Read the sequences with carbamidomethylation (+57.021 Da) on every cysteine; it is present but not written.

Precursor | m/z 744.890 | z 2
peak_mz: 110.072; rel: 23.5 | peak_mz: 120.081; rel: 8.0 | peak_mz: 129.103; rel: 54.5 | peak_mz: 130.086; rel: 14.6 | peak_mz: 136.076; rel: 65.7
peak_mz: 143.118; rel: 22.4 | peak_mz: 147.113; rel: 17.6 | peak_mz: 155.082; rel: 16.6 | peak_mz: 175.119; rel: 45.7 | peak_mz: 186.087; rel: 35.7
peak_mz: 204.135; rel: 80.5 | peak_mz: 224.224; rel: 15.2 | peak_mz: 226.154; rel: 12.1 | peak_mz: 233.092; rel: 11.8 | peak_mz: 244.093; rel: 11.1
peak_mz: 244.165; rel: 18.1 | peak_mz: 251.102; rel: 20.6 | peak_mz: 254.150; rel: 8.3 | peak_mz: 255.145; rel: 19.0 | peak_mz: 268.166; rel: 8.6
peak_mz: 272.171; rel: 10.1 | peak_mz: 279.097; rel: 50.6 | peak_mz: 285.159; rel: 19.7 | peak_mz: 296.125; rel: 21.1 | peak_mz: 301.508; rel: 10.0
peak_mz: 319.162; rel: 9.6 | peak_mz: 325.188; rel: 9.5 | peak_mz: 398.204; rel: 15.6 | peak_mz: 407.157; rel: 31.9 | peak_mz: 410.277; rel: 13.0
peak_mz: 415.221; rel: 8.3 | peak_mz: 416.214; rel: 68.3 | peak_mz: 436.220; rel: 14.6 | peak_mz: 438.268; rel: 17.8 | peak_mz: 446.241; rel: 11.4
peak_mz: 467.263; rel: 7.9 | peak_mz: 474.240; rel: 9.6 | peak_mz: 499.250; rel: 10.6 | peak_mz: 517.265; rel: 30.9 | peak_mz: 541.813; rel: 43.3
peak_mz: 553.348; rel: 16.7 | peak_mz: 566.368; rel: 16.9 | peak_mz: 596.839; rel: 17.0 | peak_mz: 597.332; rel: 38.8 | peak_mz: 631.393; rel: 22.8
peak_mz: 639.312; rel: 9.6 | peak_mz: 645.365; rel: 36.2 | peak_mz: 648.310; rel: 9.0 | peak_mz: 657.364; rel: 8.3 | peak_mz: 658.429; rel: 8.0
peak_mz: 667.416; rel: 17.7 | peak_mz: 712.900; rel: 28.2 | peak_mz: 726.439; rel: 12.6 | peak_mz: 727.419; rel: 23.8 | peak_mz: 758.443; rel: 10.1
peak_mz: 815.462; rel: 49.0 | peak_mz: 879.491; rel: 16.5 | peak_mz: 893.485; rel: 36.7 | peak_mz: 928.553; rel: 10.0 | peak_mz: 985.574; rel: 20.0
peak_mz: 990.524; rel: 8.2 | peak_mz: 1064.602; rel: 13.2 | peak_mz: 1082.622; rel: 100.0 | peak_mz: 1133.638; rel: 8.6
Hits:
1. YDQPGLGLKTPDGK - very high, 99%
Calculated monoisotopic mass: 1487.7620 Da; Intensity explained: 61%; Order not shown by the fragments: Y1-D2
Ions assigned: y11+ = 1082.622, y2+ = 204.135, y4+ = 416.214, immonium Y = 136.076, y1-H2O+ = 129.103, b2+ = 279.097, y8+ = 815.462, y11++ = 541.813, y12-NH3++ = 597.332, y6+ = 645.365, b3+ = 407.157, y5+ = 517.265, a2+ = 251.102, y10+ = 985.574, int. PGLGL = 438.268, y1+ = 147.113, y12-H2O++ = 596.839, int. PGLGLK = 566.368, int. PG = 155.082, y4-H2O+ = 398.204, y1-NH3+ = 130.086, y11-H2O+ = 1064.602, int. DQ = 244.093, y5-H2O+ = 499.250, y7+ = 758.443, y9+ = 928.553, y3+ = 319.162, int. PGLG = 325.188, int. PGL = 268.166

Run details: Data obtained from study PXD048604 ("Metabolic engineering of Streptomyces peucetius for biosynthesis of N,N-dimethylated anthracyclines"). Sample origin: Streptomyces peucetius subsp. caesius. Proteins were digested with trypsin. Spectra were acquired by HCD fragmentation; the instrument was Q Exactive HF.